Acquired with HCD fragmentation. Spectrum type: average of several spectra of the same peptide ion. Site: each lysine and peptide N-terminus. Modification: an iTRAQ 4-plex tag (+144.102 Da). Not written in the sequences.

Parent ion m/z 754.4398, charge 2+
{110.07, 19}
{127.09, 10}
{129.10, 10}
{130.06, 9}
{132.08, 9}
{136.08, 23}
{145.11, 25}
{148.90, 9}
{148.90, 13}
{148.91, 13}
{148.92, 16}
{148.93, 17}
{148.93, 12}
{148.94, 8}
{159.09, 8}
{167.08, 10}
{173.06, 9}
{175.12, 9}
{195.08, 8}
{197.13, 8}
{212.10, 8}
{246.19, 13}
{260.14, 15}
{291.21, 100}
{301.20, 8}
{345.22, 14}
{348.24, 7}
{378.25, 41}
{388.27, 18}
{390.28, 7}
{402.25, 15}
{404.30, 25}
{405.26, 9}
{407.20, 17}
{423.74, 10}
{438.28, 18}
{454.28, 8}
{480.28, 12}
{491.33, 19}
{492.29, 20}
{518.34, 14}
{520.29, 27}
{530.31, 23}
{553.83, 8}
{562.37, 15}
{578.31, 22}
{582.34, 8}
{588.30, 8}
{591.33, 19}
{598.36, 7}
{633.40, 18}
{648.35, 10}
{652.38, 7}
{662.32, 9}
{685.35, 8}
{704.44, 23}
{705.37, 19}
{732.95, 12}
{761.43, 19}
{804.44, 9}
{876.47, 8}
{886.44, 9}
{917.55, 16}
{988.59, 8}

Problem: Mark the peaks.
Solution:
291.21 → y1
378.25 → y2
491.33 → y3
562.37 → y4
633.40 → y5
704.44 → y6
917.55 → y9
988.59 → y10
260.14 → b1
407.20 → b2
520.29 → b3
591.33 → b4
648.35 → b5
705.37 → b6
804.44 → b7
492.29 → a3
145.11 → cleaved tag

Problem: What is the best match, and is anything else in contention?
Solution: DFLAGGVAAAISK
Estimated probability: 0.99
Not ruled out: none

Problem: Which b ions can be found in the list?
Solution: b1, b2, b3, b4, b5, b6 and b7.

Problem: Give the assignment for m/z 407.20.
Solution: It is b2 at m/z 407.20: the first 2 residues (DF), charge 1+.

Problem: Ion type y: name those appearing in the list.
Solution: y1, y2, y3, y4, y5, y6, y9 and y10.